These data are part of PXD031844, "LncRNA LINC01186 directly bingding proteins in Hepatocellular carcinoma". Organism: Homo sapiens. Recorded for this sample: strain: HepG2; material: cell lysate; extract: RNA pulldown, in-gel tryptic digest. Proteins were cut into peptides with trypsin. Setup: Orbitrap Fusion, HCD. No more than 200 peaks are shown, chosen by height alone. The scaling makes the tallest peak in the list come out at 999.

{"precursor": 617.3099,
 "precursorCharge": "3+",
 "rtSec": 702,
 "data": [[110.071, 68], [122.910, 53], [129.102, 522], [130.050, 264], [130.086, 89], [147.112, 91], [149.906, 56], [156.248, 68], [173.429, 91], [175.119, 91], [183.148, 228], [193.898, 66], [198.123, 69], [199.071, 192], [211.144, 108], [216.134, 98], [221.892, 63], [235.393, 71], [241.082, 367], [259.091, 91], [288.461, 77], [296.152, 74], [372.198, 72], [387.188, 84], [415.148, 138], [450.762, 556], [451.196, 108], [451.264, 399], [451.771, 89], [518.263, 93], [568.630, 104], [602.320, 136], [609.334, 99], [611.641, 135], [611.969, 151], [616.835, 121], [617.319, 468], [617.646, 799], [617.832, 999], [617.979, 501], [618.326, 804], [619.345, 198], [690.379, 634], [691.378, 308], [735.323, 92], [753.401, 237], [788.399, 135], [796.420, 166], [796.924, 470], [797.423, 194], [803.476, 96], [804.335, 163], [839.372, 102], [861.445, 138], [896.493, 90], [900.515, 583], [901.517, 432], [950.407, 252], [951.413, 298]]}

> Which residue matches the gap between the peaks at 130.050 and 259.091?
With a residue mass of 129.043, glutamate (E) matches the gap of 129.041.

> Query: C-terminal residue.
Lysine, K.

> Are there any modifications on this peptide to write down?
Modified: yes (acetylation on the N-terminus).

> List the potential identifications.
[+42.0106]-SESSSKSSQPLASKQEK
P(correct): 0.99

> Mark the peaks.
  129.102 y1-H2O
  130.050 b1
  130.086 y1-NH3
  147.112 y1
  183.148 int PL-CO
  198.123 int SK-H2O
  211.144 int PL
  216.134 int SK
  241.082 b2-H2O
  259.091 b2
  387.188 y3-NH3
  415.148 b4-H2O
  450.762 y8^2+
  451.264 y8^2+ iso1
  602.320 y5-NH3
  611.641 precursor-NH3^3+
  611.969 precursor-NH3^3+ iso1
  619.345 y5
  690.379 y6
  691.378 y6 iso1
  735.323 b7
  796.420 y15^2+
  803.476 y7
  804.335 b8-H2O
  900.515 y8
  901.517 y8 iso1
  950.407 b9
  951.413 b9 iso1

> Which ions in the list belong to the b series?
b1, b2, b7 and b9.